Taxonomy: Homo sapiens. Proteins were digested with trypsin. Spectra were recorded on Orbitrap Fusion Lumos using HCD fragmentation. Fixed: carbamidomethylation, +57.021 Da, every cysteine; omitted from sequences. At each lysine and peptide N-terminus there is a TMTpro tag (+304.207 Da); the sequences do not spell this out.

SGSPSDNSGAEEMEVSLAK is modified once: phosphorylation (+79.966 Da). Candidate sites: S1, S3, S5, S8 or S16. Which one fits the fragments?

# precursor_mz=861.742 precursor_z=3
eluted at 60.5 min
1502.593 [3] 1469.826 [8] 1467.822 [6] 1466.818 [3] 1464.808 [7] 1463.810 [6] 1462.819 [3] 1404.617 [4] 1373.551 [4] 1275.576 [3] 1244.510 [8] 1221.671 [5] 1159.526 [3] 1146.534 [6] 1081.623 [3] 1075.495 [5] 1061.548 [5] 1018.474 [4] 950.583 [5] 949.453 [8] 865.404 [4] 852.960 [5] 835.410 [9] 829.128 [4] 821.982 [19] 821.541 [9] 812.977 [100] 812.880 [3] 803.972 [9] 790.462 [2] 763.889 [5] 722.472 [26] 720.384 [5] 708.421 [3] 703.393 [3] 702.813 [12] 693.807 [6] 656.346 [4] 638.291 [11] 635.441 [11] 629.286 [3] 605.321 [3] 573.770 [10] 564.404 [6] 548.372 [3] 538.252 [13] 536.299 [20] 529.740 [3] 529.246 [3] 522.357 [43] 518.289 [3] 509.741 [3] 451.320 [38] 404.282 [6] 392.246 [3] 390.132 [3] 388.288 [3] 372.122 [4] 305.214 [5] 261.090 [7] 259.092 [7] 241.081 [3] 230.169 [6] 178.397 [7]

Result: site S8, SGSPSDNS(ph)GAEEMEVSLAK. The evidence from b5 at 720.384, b6 at 835.410 and b7 at 949.453 fits S8 and not S5. The signal assigned to b3 at 536.299, b6 at 835.410 and b7 at 949.453 is compatible with S8 and not with S3. The evidence from b3 at 536.299, b6 at 835.410 and b7 at 949.453 fits S8 and not S1.

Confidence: 99%
Peak identities: 451.320 -> y1, 522.357 -> y2, 635.441 -> y3, 722.472 -> y4, 821.541 -> y5, 950.583 -> y6, 1081.623 -> y7, 392.246 -> b1, 536.299 -> b3, 720.384 -> b5, 835.410 -> b6, 949.453 -> b7, 1244.510 -> b10, 1373.551 -> b11, 1502.593 -> b12, 518.289 -> b3-H2O, 1018.474 -> b8-H3PO4, 1075.495 -> b9-H3PO4, 1146.534 -> b10-H3PO4, 1275.576 -> b11-H3PO4, 1404.617 -> b12-H3PO4, 241.081 -> EE-H2O internal, 259.092 -> EE internal, 261.090 -> EM internal, 372.122 -> EEM-H2O internal, 390.132 -> EEM internal, 305.214 -> cleaved tag